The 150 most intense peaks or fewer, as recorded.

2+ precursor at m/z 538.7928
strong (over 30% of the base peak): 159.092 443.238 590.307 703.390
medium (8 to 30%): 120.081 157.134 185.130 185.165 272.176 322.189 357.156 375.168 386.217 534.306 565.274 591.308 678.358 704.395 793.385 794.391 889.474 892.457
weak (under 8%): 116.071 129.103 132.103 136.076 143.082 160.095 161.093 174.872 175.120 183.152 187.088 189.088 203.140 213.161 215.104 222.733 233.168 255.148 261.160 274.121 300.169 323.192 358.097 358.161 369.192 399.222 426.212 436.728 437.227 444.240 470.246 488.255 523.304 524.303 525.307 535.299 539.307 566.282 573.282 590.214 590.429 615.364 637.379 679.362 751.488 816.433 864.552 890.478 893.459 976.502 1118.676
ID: ALVDLGADFR - 0.99
Elemental formula: C48H77N13O15; Monoisotopic mass: 1075.5662 Da; Precursor error: +4.5 ppm; Explained intensity: 21%; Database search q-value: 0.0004; Precursor neutral mass: 1075.571 Da
Peak identities: imm F 120.081, a2 157.134, y1 175.120, b2 185.130, y2 322.189, y2 isotope 323.192, b4 399.222, y5 565.274, y5 isotope 566.282, y6 678.358, y6 isotope 679.362, y7 793.385, y7 isotope 794.391, y8 892.457, y8 isotope 893.459

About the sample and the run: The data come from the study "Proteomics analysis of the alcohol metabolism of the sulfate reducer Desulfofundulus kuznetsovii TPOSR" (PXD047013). Organism(s): Desulfofundulus sp. TPOSR. The sample: strain: TPOSR (DSM 110707); genome: GCF_011393055.1; material: cells; treatment: lactate (20 mM) as electron donor; time: mid-exponential phase. Digest: trypsin. Precursors were fragmented using HCD; instrument: Orbitrap Exploris 480.